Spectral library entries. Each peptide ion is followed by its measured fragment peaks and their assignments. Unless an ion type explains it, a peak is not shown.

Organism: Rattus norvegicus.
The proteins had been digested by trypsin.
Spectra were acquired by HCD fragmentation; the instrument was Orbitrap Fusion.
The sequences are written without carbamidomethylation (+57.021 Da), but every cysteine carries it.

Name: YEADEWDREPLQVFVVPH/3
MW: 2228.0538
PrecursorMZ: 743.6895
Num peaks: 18
110.07 78 immonium H
120.08 124 immonium F
136.08 574 immonium Y
156.08 253 y1
235.12 322 y2-H2O
247.14 38 internal VF
253.13 999 y2
265.12 465 a2
293.11 400 b2
352.20 85 y3
451.27 40 y4
598.34 92 y5
697.40 68 y6
766.84 63 b12++
811.42 47 y13++
968.98 109 y16++
1194.47 89 b9
1404.61 77 b11
Probability correct: 0.99

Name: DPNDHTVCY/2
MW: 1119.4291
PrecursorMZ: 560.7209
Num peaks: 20
133.04 999 immonium C(cam)
136.08 561 immonium Y
182.08 681 y1
185.09 298 a2
213.09 94 b2
324.10 217 y2-H2O
342.11 917 y2
390.16 86 b7++
464.19 72 internal PNDH
470.18 101 b8++
551.22 70 a5
565.24 98 internal PNDHT
579.22 153 b5
662.25 241 b6-H2O
664.31 150 internal PNDHTV
680.26 380 b6
761.32 470 b7-H2O
779.33 523 b7
908.36 97 y7
939.36 189 b8
Probability correct: 0.98

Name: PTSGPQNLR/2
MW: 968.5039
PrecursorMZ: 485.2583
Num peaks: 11
171.11 387 a2
175.12 148 y1
181.10 89 b2-H2O
199.11 215 b2
268.13 88 b3-H2O
342.69 38 y6++
684.38 270 y6
771.41 999 y7
854.44 55 y8-H2O
855.42 67 y8-NH3
872.46 692 y8
Probability correct: 0.99

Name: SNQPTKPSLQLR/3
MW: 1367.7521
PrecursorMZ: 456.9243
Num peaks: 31
171.11 63 internal PT-CO
174.09 51 a2
175.12 48 y1
181.10 24 internal PT-H2O
184.07 25 b2-H2O
185.06 125 b2-NH3
199.11 76 internal PT
202.08 252 b2
212.14 39 internal TK-H2O
230.15 170 internal TK
288.20 55 y2
313.11 65 b3-NH3
327.20 76 internal PTK
330.14 57 b3
347.21 35 y9+++
357.22 107 y6++
399.24 31 y3-NH3
416.26 146 y3
421.27 172 y7++
471.79 45 y8++
511.31 24 y9-H2O++
520.32 394 y9++
529.34 63 y4
575.34 197 y10-H2O++
575.84 354 y10-NH3++
616.38 105 y5
695.42 30 y6-H2O
696.41 33 y6-NH3
713.43 999 y6
841.52 87 y7
942.57 89 y8
Probability correct: 0.99